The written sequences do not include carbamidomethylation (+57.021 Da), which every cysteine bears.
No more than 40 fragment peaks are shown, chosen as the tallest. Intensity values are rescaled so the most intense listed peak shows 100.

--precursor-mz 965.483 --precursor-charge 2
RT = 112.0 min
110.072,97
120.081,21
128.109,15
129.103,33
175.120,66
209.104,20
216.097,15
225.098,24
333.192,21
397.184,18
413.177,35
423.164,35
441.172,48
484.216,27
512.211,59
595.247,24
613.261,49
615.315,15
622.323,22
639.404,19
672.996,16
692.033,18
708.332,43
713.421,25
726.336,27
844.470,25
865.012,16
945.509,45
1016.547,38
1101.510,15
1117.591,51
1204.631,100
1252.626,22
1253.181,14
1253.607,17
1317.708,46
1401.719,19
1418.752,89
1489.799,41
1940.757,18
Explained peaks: 1204.631 (y14), 110.072 (imm. H), 1418.752 (y16), 175.120 (y1), 512.211 (b5), 1117.591 (y13), 613.261 (b6), 441.172 (b4), 1317.708 (y15), 945.509 (y11), 708.332 (b7-H2O), 1489.799 (y17), 1016.547 (y12), 413.177 (a4), 423.164 (b4-H2O), 726.336 (b7), 484.216 (a5), 844.470 (y10), 225.098 (int(SH)), 595.247 (b6-H2O), 209.104 (int(HA)), 1401.719 (y16-NH3), 397.184 (int(SHAT)), 216.097 (int(AGS))
Best hit: TDSHATLSTATAAGAAAGSLR
Est. probability: 90%
Competing matches: nothing close
Matched intensity: 77%; Backbone bonds with an ion: 9 of 20; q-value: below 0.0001; Protein's organism: Bordetella bronchiseptica; Observed mass: 1928.951 Da; Residues the ladder does not order: T1-H4, A12-L20

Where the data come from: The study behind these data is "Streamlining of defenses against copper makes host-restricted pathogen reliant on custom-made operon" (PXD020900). The sample was obtained from Bordetella bronchiseptica. The sample: material: cells; medium: Stainer-Scholte medium. enzyme=trypsin. Spectra were acquired on Q Exactive.